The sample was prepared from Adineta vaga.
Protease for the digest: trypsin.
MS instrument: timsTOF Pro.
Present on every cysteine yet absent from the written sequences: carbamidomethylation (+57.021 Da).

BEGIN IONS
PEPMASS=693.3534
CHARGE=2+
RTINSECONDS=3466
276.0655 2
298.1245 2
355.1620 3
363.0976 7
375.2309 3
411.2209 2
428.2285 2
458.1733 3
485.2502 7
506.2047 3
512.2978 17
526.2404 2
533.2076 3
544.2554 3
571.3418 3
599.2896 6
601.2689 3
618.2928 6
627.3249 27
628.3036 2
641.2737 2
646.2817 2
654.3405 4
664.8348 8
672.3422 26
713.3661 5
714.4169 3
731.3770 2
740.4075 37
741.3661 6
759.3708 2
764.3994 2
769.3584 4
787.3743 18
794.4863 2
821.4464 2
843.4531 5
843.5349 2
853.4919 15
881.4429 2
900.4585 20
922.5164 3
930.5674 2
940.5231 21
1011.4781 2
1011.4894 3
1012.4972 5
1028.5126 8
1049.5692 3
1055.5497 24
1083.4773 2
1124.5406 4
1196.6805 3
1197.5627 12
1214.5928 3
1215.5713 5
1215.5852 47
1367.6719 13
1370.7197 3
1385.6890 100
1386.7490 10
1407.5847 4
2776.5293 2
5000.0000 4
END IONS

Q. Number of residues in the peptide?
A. It has 12 residues.

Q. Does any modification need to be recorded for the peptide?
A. Nope.

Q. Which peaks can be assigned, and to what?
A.
375.2309  y3
512.2978  y4
627.3249  y5
740.4075  y6
853.4919  y7
940.5231  y8
1055.5497  y9
1215.5852  y10
664.8348  y11 2+
533.2076  b5
646.2817  b6
759.3708  b7
1124.5406  b10
922.5164  y8-H2O
1197.5627  y10-H2O
599.2896  y10-H2O 2+
741.3661  b7-H2O
618.2928  a6
731.3770  a7
1385.6890  parent
276.0655  internal CD
363.0976  internal CDS

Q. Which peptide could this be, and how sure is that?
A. GLCDSLLDHLSR
Match probability: 90%
Probable second peptide in the scan: LGWQIDPFGHSK [z=2] - y4 428.2285, b4 485.2502, b6 713.3661, y7 787.3743, y8 900.4585, y9 1028.5126, y10 1214.5928